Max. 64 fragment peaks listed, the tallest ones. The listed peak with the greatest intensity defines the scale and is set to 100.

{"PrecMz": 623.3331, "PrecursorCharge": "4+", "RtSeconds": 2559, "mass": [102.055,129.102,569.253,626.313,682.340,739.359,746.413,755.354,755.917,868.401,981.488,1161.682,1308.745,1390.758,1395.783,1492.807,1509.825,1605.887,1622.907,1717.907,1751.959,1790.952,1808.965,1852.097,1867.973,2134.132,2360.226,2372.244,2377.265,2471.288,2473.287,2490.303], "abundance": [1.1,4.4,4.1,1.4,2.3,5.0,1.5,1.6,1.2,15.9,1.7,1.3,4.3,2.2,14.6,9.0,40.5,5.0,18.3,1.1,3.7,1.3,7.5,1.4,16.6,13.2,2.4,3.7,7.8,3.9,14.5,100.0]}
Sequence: [Acetyl]-ADKPDLGEINSFDKAKLKKTET, probability 90%
Elemental formula: C109H180N28O38; Calculated mass: 2489.3013 Da; Mass error: +0.8 ppm; Explained intensity: 83%; Bond coverage: 10 of 21; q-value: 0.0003; Protein match: Thymosin beta-10 (TMSB10, P21752); Protein positions: 2-23; Taxon: Bos taurus; Neutral mass: 2489.303 Da; Residues the ladder does not order: D2-K3, P4-D5, D13-T22
Matched peaks:
102.055 → y1-H2O
569.253 → b5
682.340 → b6
739.359 → b7
746.413 → y13-H2O²⁺
868.401 → b8
981.488 → b9
1161.682 → y10
1308.745 → y11
1395.783 → y12
1492.807 → y13-NH3
1509.825 → y13
1605.887 → y14-NH3
1622.907 → y14
1751.959 → y15
1790.952 → y16-H2O
1808.965 → y16
2134.132 → y19
2360.226 → y21-NH3
2377.265 → y21
2490.303 → prec

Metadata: The analysed material came from Bos taurus. Enzyme field: none; sample not digested.